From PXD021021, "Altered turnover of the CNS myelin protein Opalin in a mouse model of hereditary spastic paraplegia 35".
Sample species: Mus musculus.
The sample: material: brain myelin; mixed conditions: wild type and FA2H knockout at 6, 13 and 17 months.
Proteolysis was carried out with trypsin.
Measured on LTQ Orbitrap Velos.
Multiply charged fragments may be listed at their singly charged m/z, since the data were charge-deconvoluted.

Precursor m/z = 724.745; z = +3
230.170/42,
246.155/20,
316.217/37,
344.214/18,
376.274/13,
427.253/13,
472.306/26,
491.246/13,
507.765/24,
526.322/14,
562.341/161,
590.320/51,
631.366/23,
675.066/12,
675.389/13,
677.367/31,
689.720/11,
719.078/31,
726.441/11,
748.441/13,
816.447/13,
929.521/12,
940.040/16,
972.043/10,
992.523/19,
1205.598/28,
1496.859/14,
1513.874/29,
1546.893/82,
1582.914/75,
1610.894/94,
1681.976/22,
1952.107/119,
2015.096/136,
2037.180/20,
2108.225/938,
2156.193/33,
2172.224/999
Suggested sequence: (+229.16)-NM(+15.99)VPQQALVIRDGEK(+229.16)
Estimated probability: 0.90
Close rivals: none found
Monoisotopic mass: 2171.2138 Da | Bond coverage: 6 of 14 | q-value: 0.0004 | From protein: Sodium/potassium-transporting ATPase subunit alpha-4 (Atp1a4, Q9WV27) | Organism: Mus musculus | Measured neutral mass: 2171.213 Da
Marked peaks:
230.170/42 <cleaved tag>,
246.155/20 <?>,
316.217/37 <a1>,
344.214/18 <b1>,
376.274/13 <y1>,
427.253/13 <b2-CH4SO>,
472.306/26 <?>,
491.246/13 <b2>,
507.765/24 <?>,
526.322/14 <b3-CH4SO>,
562.341/161 <y3>,
590.320/51 <b3>,
631.366/23 <?>,
675.066/12 <?>,
675.389/13 <?>,
677.367/31 <y4>,
689.720/11 <?>,
719.078/31 <prec-NH3+++>,
726.441/11 <?>,
748.441/13 <b11++>,
816.447/13 <y5-NH3>,
929.521/12 <y6-NH3>,
940.040/16 <?>,
972.043/10 <?>,
992.523/19 <?>,
1205.598/28 <?>,
1496.859/14 <?>,
1513.874/29 <?>,
1546.893/82 <b12-CH4SO>,
1582.914/75 <y12>,
1610.894/94 <b12>,
1681.976/22 <y13>,
1952.107/119 <?>,
2015.096/136 <?>,
2037.180/20 <?>,
2108.225/938 <?>,
2156.193/33 <?>,
2172.224/999 <prec>